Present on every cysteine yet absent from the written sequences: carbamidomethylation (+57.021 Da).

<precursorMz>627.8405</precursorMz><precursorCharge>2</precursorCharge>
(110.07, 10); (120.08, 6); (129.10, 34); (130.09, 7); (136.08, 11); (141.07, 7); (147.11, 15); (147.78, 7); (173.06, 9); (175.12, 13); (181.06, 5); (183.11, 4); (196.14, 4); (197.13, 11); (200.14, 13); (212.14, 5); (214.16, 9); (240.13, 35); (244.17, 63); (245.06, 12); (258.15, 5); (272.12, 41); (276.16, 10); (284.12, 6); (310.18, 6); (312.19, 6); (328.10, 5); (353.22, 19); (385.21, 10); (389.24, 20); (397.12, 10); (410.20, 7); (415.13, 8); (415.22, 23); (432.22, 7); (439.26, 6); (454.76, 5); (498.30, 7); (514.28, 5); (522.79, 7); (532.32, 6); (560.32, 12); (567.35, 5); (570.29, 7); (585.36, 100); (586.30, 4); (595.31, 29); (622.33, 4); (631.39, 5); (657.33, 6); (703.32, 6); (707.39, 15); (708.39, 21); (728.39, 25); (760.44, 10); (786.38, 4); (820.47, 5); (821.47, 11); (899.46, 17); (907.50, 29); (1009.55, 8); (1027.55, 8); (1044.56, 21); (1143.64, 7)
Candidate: unknown
Measured neutral mass: 1253.666 Da

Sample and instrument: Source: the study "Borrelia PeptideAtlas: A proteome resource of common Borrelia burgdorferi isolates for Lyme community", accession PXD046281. Sample: Borreliella burgdorferi. Conditions of this sample: run type: fraction series; strain: B31-5A4; extract: total proteome, high pH reversed-phase fractionation; fraction: fraction 5.